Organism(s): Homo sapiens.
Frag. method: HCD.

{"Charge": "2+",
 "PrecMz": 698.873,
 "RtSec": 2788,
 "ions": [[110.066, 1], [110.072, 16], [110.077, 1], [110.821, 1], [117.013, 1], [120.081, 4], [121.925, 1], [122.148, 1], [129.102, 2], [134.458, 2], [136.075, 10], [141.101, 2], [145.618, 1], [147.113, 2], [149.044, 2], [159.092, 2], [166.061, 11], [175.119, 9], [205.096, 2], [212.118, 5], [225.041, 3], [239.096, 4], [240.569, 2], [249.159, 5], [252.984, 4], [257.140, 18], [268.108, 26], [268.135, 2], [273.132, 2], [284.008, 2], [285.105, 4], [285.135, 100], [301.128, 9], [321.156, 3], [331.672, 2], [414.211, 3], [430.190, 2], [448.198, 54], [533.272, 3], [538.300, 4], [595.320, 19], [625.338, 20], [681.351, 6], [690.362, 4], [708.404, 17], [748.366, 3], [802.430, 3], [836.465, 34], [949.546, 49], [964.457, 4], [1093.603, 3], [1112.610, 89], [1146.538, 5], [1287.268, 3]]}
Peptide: FHYIQLGTVYR - 99%
Calculated monoisotopic mass: 1395.7299 Da | Explained intensity: 79% | Bond coverage: 8 of 10 | Stretches of unproven order: T8-Y10
Ion assignments: 110.072 is imm H, 120.081 is imm F, 136.075 is imm Y, 175.119 is y1, 257.140 is a2, 285.135 is b2, 301.128 is int(HY), 321.156 is y2-NH3, 414.211 is int(HYI), 430.190 is b3-H2O, 448.198 is b3, 538.300 is y4, 595.320 is y5, 625.338 is y10 2+, 690.362 is precursor-NH3 2+, 708.404 is y6, 802.430 is b6, 836.465 is y7, 949.546 is y8, 1112.610 is y9